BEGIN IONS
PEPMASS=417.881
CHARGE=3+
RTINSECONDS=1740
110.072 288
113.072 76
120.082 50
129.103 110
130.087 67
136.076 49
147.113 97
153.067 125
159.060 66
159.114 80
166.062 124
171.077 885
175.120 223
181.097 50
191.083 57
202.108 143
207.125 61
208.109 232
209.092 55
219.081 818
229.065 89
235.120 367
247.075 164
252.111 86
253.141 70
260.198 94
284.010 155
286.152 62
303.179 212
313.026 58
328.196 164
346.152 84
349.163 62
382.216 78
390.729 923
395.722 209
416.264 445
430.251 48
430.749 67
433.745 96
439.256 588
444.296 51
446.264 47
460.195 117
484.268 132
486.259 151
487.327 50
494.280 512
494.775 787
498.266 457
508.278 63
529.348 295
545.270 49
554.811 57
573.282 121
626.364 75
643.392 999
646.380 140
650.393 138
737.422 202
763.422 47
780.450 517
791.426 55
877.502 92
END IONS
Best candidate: DMQPHNILQR (0.99)
Theoretical neutral mass: 1250.6190 Da; Matched intensity: 56%; Order not shown by the fragments: D1-M2
Interpreted peaks: [(110.072, "imm H"), (175.120, "y1"), (207.125, "internal PH-CO"), (219.081, "a2"), (229.065, "b2-H2O"), (235.120, "internal PH"), (247.075, "b2"), (252.111, "internal HN"), (286.152, "y2-NH3"), (303.179, "y2"), (349.163, "internal PHN"), (382.216, "y6-NH3^2"), (390.729, "y6^2"), (416.264, "y3"), (439.256, "y7^2"), (494.775, "y8-NH3^2"), (529.348, "y4"), (626.364, "y5-NH3"), (643.392, "y5"), (763.422, "y6-NH3"), (780.450, "y6"), (877.502, "y7")]

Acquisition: Organism of origin: Homo sapiens. Enzymatic digestion was performed using trypsin. Fragmentation was carried out by HCD.